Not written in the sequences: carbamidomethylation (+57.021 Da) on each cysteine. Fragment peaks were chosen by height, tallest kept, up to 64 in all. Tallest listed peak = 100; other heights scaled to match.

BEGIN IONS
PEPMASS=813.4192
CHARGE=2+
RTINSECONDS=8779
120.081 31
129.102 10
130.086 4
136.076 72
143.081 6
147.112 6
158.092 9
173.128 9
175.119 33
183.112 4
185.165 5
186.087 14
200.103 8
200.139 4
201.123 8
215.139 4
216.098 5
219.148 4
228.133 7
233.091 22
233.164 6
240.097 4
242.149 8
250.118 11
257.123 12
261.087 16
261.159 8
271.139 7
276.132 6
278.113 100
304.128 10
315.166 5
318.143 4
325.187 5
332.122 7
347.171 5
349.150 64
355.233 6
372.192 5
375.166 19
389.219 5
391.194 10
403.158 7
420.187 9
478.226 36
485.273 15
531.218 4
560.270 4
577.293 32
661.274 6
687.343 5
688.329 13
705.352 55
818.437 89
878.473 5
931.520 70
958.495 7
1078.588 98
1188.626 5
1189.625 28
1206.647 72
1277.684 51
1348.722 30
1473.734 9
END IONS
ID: YNAAQFLLQVSSER
Estimated confidence: almost certain
Elemental formula: C72H112N20O23
Calculated mass: 1624.8209 Da
Mass error: +1.8 ppm
Intensity explained: 86%
Backbone bonds with an ion: 11 of 13
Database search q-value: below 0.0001
Protein's organism: Schistosoma mansoni
Residues whose order the peaks leave open: Y1-N2, S12-E13
Assignments: F immonium = 120.081; Y immonium = 136.076; AA internal = 143.081; y1-NH3 = 158.092; y1 = 175.119; NA internal = 186.087; AQ internal = 200.103; QV-CO internal = 200.139; QV internal = 228.133; FL-CO internal = 233.164; LQ internal = 242.149; a2 = 250.118; NAA internal = 257.123; b2-NH3 = 261.087; FL internal = 261.159; AAQ internal = 271.139; QF internal = 276.132; b2 = 278.113; QVS internal = 315.166; b3-NH3 = 332.122; AQF internal = 347.171; b3 = 349.150; LLQ internal = 355.233; QFL internal = 389.219; y3 = 391.194; b4-NH3 = 403.158; b4 = 420.187; y4 = 478.226; b5-NH3 = 531.218; y5-NH3 = 560.270; y5 = 577.293; y6-H2O = 687.343; y6-NH3 = 688.329; y6 = 705.352; y7 = 818.437; y8 = 931.520; y9 = 1078.588; y10-H2O = 1188.626; y10-NH3 = 1189.625; y10 = 1206.647; y11 = 1277.684; y12 = 1348.722

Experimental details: This one is from Schistosoma mansoni. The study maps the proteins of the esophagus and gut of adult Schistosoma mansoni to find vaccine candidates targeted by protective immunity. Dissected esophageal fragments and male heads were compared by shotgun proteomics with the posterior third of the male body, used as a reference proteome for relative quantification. Conditions of this sample: material: male head; time: adult, 45 days after mouse infection; sex: male. The digesting enzyme was trypsin.